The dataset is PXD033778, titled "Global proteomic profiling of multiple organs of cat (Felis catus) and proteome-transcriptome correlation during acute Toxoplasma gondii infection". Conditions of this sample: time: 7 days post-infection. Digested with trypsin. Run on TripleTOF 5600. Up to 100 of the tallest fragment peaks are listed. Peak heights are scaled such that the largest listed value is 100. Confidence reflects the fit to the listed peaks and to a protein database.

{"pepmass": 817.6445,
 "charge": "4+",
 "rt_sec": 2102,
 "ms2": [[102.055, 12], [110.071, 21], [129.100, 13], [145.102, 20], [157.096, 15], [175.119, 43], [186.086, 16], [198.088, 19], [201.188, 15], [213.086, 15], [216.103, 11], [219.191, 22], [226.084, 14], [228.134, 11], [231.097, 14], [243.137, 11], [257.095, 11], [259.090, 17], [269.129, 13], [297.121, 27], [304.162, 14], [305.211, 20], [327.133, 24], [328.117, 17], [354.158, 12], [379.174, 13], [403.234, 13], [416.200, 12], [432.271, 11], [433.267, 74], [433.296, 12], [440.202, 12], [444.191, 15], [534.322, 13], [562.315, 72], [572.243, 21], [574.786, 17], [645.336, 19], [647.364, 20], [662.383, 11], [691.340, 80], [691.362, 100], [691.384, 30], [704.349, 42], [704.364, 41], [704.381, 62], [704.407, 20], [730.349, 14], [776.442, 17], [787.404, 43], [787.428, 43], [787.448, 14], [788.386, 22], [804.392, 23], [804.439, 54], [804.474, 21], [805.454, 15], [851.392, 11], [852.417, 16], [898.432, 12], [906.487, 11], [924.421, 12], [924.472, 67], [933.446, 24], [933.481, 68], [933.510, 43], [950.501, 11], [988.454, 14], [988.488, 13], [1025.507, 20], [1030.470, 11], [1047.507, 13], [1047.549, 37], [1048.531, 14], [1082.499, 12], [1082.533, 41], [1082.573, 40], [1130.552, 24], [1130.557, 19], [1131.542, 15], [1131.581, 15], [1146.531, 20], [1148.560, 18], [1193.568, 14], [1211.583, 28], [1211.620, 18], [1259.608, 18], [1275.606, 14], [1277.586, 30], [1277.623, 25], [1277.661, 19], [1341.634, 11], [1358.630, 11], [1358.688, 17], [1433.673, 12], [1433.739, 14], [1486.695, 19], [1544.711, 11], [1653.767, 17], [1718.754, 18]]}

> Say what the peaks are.
175.12,y1
304.16,y2
403.23,y3
704.38,y6
851.39,y7
988.45,y8
1146.53,y10
433.27,b1
562.32,b2
691.36,b3
804.44,b4
933.48,b5
1047.51,b6
1148.56,b7
1277.62,b8
924.47,y8-64
1082.53,y10-64
1211.58,y11-64
1486.70,y14-64
1718.75,y16-17
787.40,b4-17
1130.56,b7-18
1131.54,b7-17
1259.61,b8-18
1358.69,b9-18
534.32,a2
776.44,a4
186.09,int GGA
102.06,E immonium
110.07,H immonium
305.21,intact tag

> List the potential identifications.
{"(itraq8)-QEELENTEVGVQGGAFEGTHM(ox)GPFVER": 0.99}

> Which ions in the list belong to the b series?
b1, b2, b3, b4, b5, b6, b7 and b8.